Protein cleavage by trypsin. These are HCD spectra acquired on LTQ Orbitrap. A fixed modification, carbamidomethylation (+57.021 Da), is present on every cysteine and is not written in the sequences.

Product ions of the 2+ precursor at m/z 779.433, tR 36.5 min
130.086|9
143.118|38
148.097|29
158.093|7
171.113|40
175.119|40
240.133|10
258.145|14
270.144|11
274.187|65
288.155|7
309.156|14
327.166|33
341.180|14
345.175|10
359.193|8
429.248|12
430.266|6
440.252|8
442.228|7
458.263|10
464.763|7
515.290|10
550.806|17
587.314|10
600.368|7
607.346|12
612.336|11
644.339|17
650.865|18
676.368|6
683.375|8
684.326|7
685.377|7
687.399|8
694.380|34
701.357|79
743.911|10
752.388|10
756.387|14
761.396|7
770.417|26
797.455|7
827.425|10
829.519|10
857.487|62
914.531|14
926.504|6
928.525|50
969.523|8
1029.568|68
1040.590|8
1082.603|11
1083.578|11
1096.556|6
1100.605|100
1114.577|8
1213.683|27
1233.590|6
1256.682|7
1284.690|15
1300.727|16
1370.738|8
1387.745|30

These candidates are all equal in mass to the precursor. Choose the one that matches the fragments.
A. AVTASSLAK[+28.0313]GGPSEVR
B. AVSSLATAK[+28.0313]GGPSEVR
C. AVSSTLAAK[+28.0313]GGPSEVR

It is B, AVSSLATAK[+28.0313]GGPSEVR. Series b and y, matched ions: 15 for A, 26 for B and 21 for C.

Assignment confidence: strong, 90%
Interpreted peaks: 143.118 = a2+, 158.093 = y1-NH3+, 171.113 = b2+, 175.119 = y1+, 240.133 = b3-H2O+, 258.145 = b3+, 270.144 = SSL-H2O internal, 274.187 = y2+, 288.155 = SSL internal, 327.166 = b4-H2O+, 345.175 = b4+, 359.193 = SSLA internal, 429.248 = y8++, 430.266 = a5+, 440.252 = b5-H2O+, 458.263 = b5+, 464.763 = y9++, 515.290 = y10++, 550.806 = y11++, 587.314 = y5+, 607.346 = y12++, 612.336 = b7-H2O+, 644.339 = y6+, 650.865 = y13++, 683.375 = b8-H2O+, 684.326 = y7-NH3+, 685.377 = y14-H2O++, 694.380 = y14++, 701.357 = y7+, 743.911 = y15++, 770.417 = prec-H2O++, 857.487 = y8+, 914.531 = b10+, 928.525 = y9+, 1029.568 = y10+, 1082.603 = y11-H2O+, 1083.578 = y11-NH3+, 1100.605 = y11+, 1213.683 = y12+, 1256.682 = a14+, 1284.690 = b14+, 1300.727 = y13+, 1370.738 = y14-NH3+, 1387.745 = y14+